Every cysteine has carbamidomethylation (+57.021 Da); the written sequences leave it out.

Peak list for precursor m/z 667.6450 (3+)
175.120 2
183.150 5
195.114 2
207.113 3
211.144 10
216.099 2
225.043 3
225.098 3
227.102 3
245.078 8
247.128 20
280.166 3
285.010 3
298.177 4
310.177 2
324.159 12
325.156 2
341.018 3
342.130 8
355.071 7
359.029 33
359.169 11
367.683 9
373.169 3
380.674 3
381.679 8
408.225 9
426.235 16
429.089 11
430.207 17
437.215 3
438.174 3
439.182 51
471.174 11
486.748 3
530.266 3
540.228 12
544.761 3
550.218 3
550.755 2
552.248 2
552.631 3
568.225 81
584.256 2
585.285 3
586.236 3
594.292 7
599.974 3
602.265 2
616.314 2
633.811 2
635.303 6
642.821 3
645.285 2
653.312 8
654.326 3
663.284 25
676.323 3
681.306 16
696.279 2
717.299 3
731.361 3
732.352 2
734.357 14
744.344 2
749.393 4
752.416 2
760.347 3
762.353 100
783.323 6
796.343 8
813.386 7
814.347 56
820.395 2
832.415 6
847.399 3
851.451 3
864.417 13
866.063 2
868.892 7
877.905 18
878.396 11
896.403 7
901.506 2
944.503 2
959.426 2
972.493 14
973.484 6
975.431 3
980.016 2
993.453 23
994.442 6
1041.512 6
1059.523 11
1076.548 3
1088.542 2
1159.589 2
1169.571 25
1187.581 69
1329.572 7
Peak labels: 247.128 [y2]; 717.299 [y6]; 814.347 [y7]; 438.174 [b5]; 663.284 [b7]; 762.353 [b8]; 381.679 [b8++]; 430.207 [b9++]; 972.493 [b10]; 486.748 [b10++]; 1059.523 [b11]; 530.266 [b11++]; 1187.581 [b12]; 594.292 [b12++]; 642.821 [b13++]; 813.386 [b16++]; 877.905 [b17++]; 796.343 [y7-H2O]; 744.344 [b8-H2O]; 373.169 [b8-NH3++]; 1041.512 [b11-H2O]; 1169.571 [b12-H2O]; 585.285 [b12-H2O++]; 633.811 [b13-H2O++]; 868.892 [b17-H2O++]; 216.099 [a3]; 734.357 [a8]; 1159.589 [a12]; 183.150 [internal PL-CO]; 195.114 [internal PP]; 211.144 [internal PL]; 227.102 [internal PE]; 245.078 [internal ED]; 280.166 [internal PLS-H2O]; 298.177 [internal PLS]; 342.130 [internal PED]; 426.235 [internal PLSQ]; 439.182 [internal PPED]; 471.174 [internal PEDE]; 568.225 [internal PPEDE]; 584.256 [internal PEDEL]; 681.306 [internal PPEDEL]
Proposed sequence: GGEHGPQVPLSQPPEDELD
Assignment confidence: almost certain, 99%
Mods: none
Matched intensity: 69%
Backbone bonds with an ion: 10 of 18
Protein match: Thyroid receptor-interacting protein 6 (TRIP6, Q15654)
Protein positions: 239-257
Species: Homo sapiens
Observed mass: 1999.913 Da
Peptide ends: one end was not made by the enzyme
Residues whose order the peaks leave open: G1-G5, P6-Q7, P14-D16, L18-D19

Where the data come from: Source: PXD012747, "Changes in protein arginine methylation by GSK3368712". Source species: Homo sapiens. The proteins had been digested by trypsin. Fragmentation by HCD.